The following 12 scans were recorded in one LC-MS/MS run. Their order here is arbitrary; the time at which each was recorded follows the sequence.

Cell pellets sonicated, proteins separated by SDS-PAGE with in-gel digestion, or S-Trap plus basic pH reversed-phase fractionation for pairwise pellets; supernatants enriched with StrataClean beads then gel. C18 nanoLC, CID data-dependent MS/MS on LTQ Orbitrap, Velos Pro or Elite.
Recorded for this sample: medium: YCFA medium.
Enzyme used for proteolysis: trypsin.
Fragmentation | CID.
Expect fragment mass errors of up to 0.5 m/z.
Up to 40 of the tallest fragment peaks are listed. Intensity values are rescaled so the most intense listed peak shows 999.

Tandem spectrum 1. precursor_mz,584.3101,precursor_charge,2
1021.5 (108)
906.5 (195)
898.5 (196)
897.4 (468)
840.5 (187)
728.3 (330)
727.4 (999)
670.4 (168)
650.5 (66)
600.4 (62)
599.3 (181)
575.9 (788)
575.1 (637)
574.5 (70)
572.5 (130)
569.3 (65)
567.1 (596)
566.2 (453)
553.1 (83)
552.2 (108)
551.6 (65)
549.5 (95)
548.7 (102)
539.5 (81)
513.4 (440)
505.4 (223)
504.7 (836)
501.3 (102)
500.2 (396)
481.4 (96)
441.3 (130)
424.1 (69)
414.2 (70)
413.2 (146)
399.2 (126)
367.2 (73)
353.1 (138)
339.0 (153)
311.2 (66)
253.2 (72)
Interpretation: AAQGLGAVTHDK
ID confidence: almost certain, 99%
Assigned peaks:
253.2,b3-H2O
311.2,b4-NH3
399.2,y3
413.2,a5
424.1,b5-NH3
441.3,b5
500.2,y4
501.3,y4 isotope
513.4,y10++
552.2,b7-NH3
569.3,b7
575.1,parent-H2O++
599.3,y5
600.4,y5 isotope
650.5,b8-H2O
670.4,y6
727.4,y7
728.3,y7 isotope
840.5,y8
897.4,y9
898.5,y9 isotope
906.5,b10
1021.5,b11
Recorded at 17.9 min

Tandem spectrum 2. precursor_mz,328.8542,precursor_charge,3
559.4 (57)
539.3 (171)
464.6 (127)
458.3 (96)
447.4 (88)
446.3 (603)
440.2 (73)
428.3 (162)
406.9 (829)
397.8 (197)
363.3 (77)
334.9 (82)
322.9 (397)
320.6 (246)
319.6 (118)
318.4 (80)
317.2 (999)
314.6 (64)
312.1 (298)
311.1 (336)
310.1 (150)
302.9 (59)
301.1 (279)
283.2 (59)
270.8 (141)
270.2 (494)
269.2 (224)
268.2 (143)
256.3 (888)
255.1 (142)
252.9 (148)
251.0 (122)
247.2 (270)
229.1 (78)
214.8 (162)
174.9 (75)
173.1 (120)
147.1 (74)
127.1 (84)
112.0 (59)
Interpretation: GDRPLEGLK
ID confidence: almost certain, 99%
Assigned peaks:
147.1,y1
173.1,b2
270.2,b5++
301.1,a3
310.1,y8+++
311.1,b3-H2O
317.2,y3
322.9,parent-H2O+++
334.9,b6++
363.3,b7++
406.9,y7++
446.3,y4
447.4,y4 isotope
464.6,y8++
539.3,b5
559.4,y5
Recorded at 24.9 min

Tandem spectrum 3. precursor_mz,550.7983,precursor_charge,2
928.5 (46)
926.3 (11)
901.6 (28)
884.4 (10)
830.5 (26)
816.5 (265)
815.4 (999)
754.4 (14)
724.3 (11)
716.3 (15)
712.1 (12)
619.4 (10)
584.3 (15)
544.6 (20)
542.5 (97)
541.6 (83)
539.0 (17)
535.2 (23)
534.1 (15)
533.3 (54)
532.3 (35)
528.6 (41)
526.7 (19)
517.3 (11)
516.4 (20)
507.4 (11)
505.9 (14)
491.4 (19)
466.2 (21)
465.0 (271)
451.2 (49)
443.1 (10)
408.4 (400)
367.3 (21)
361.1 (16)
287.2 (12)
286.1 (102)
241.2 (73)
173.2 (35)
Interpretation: TAIPVQNAMR
ID confidence: almost certain, 99%
Assigned peaks:
173.2,b2
286.1,b3
408.4,y7++
465.0,y8++
541.6,parent-H2O++
815.4,y7
816.5,y7 isotope
928.5,y8
Recorded at 32.7 min

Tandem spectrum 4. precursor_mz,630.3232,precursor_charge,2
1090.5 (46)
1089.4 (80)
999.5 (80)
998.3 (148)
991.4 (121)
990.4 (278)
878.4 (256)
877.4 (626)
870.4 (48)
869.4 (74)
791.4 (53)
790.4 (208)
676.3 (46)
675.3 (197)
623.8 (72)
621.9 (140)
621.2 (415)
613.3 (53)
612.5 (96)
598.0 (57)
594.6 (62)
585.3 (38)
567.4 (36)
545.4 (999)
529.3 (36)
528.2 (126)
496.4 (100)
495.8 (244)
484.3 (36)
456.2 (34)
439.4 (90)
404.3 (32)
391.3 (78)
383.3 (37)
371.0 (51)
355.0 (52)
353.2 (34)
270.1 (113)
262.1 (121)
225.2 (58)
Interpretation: AVVISDFHESR
ID confidence: almost certain, 99%
Assigned peaks:
262.1,y2
270.1,b3
383.3,b4
391.3,y3
439.4,y7++
495.8,y8++
528.2,y4
529.3,y4 isotope
545.4,y9++
567.4,b6-H2O
585.3,b6
621.2,parent-H2O++
675.3,y5
676.3,y5 isotope
790.4,y6
791.4,y6 isotope
869.4,b8
870.4,b8 isotope
877.4,y7
878.4,y7 isotope
990.4,y8
991.4,y8 isotope
1089.4,y9
1090.5,y9 isotope
Recorded at 34.7 min

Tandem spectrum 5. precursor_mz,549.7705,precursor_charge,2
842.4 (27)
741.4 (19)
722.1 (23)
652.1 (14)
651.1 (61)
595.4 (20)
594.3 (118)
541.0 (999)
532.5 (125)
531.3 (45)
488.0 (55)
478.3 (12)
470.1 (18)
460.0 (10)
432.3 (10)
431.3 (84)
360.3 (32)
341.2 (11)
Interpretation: QQTFYANAR
ID confidence: almost certain, 99%
Assigned peaks:
360.3,y3
431.3,y4
432.3,y4 isotope
541.0,parent-H2O++
594.3,y5
595.4,y5 isotope
842.4,y7
Recorded at 24.6 min

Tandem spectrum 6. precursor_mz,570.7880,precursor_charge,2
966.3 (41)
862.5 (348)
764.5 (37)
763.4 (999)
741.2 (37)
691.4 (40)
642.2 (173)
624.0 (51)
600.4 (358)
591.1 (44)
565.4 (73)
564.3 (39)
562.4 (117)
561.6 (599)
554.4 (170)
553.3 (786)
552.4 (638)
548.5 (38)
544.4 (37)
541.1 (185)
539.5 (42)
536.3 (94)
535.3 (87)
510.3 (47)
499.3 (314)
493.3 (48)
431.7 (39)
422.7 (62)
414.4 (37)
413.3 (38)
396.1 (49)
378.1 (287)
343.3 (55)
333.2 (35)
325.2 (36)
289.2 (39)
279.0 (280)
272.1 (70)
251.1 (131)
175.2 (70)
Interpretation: DYVYTPAGVR
ID confidence: almost certain, 99%
Assigned peaks:
175.2,y1
251.1,a2
279.0,b2
378.1,b3
422.7,y8-H2O++
431.7,y8++
499.3,y5
541.1,b4
561.6,parent-H2O++
600.4,y6
642.2,b5
763.4,y7
764.5,y7 isotope
862.5,y8
966.3,b9
Recorded at 43.2 min

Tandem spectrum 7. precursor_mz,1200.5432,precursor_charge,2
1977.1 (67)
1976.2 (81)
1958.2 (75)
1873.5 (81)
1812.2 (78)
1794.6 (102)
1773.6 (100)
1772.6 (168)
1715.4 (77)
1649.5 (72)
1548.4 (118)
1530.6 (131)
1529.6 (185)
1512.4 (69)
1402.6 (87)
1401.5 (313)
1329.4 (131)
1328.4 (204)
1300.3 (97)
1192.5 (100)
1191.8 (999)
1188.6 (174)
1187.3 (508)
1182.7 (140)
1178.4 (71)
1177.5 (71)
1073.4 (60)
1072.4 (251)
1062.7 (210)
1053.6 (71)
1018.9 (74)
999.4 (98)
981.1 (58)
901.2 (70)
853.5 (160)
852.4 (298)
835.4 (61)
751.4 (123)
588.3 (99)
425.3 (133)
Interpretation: LYSYTGWQTIDGYTYYYDK
ID confidence: almost certain, 99%
Assigned peaks:
425.3,y3
588.3,y4
751.4,y5
835.4,y6-NH3
852.4,y6
853.5,y6 isotope
981.1,b8-H2O
999.4,b8
1018.9,y16++
1053.6,y17-H2O++
1062.7,y17++
1072.4,y8
1073.4,y8 isotope
1187.3,y9
1191.8,parent-H2O++
1192.5,parent-NH3++
1300.3,y10
1328.4,b11
1329.4,b11 isotope
1401.5,y11
1402.6,y11 isotope
1512.4,y12-NH3
1529.6,y12
1548.4,b13
1649.5,b14
1772.6,y14
1773.6,y14 isotope
1794.6,b15-H2O
1873.5,y15
Recorded at 71.8 min

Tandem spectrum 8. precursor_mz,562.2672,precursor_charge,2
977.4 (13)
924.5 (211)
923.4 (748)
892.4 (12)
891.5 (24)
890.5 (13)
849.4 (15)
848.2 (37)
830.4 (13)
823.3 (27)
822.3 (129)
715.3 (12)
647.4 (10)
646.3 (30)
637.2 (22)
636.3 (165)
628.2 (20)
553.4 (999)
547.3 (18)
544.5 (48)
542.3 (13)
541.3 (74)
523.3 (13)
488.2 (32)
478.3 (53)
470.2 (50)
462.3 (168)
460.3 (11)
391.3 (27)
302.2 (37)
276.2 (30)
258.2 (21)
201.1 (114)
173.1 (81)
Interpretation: TVTWASSDEK
ID confidence: almost certain, 99%
Assigned peaks:
173.1,a2
201.1,b2
258.2,y2-H2O
276.2,y2
302.2,b3
391.3,y3
462.3,y8++
470.2,b4-H2O
478.3,y4
488.2,b4
541.3,b5-H2O
542.3,b5-H2O isotope
553.4,parent-H2O++
636.3,y6
637.2,y6 isotope
646.3,b6
647.4,b6 isotope
822.3,y7
823.3,y7 isotope
848.2,b8
849.4,b8 isotope
923.4,y8
924.5,y8 isotope
977.4,b9
Recorded at 28.3 min

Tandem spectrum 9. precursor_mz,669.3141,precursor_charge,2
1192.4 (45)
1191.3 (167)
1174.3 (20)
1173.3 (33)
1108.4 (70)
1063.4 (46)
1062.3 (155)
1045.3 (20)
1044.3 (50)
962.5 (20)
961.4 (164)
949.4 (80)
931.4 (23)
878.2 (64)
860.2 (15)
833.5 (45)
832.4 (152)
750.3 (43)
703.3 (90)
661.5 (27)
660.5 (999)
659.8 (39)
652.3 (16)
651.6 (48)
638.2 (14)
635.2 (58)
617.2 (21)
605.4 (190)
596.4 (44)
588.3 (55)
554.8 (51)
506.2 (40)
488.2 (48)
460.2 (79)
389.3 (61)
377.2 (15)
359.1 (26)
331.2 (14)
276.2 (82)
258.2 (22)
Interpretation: GATFEEDQALEK
ID confidence: almost certain, 99%
Assigned peaks:
258.2,y2-H2O
276.2,y2
359.1,b4-H2O
377.2,b4
389.3,y3
460.2,y4
488.2,b5-H2O
506.2,b5
554.8,y9++
588.3,y5
605.4,y10++
617.2,b6-H2O
635.2,b6
660.5,parent-H2O++
703.3,y6
750.3,b7
832.4,y7
833.5,y7 isotope
878.2,b8
931.4,b9-H2O
949.4,b9
961.4,y8
962.5,y8 isotope
1044.3,b10-H2O
1062.3,b10
1063.4,b10 isotope
1108.4,y9
1191.3,b11
1192.4,b11 isotope
Recorded at 36.8 min

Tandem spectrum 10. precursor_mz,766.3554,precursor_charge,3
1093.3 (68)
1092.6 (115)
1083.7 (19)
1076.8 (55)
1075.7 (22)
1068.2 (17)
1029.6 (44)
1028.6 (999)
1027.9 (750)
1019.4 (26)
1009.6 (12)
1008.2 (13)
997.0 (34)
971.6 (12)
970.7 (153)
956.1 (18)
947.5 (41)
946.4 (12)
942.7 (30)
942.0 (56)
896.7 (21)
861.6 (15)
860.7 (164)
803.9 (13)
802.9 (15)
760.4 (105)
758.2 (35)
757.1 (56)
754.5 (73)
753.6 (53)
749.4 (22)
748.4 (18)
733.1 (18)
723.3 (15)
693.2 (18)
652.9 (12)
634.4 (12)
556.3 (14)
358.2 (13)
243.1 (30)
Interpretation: IEDGYDVYEEGVEKDYFVK
ID confidence: almost certain, 99%
Assigned peaks:
243.1,b2
753.6,y12++
760.4,parent-H2O+++
860.7,y14++
942.0,y15++
970.7,y16++
1027.9,y17++
1092.6,y18++
Recorded at 63.0 min

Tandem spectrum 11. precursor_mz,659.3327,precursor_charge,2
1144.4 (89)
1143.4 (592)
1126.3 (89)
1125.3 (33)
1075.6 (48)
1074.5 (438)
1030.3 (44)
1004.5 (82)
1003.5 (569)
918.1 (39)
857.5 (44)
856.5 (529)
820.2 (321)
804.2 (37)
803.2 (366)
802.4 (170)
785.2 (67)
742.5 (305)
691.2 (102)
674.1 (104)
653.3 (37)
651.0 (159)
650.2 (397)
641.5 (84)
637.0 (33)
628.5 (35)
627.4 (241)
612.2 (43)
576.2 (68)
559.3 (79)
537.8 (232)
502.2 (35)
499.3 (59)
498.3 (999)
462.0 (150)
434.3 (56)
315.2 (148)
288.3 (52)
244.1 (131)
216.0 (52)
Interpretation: GWAFNDEPLIR
ID confidence: almost certain, 99%
Assigned peaks:
216.0,a2
244.1,b2
288.3,y2
315.2,b3
434.3,a4
462.0,b4
498.3,y4
499.3,y4 isotope
502.2,y8++
537.8,y9++
559.3,b5-NH3
576.2,b5
627.4,y5
628.5,y5 isotope
650.2,parent-H2O++
674.1,b6-NH3
691.2,b6
742.5,y6
802.4,b7-H2O
803.2,b7-NH3
804.2,b7-NH3 isotope
820.2,b7
856.5,y7
857.5,y7 isotope
1003.5,y8
1004.5,y8 isotope
1030.3,b9
1074.5,y9
1075.6,y9 isotope
1125.3,b10-H2O
1126.3,b10-NH3
1143.4,b10
1144.4,b10 isotope
Recorded at 64.4 min

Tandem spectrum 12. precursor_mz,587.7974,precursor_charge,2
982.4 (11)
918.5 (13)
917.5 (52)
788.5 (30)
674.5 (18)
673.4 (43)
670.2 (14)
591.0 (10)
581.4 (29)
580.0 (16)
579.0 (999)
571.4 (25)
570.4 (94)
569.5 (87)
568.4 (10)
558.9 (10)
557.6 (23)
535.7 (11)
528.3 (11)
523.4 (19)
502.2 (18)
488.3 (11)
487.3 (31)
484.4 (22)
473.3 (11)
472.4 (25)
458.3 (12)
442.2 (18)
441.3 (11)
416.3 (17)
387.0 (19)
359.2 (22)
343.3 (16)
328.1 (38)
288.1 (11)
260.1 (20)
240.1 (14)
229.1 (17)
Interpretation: EKEDWAQIR
ID confidence: almost certain, 99%
Assigned peaks:
359.2,a3
484.4,b4-H2O
487.3,y4
488.3,y4 isotope
579.0,parent-H2O++
673.4,y5
674.5,y5 isotope
788.5,y6
917.5,y7
918.5,y7 isotope
Recorded at 33.3 min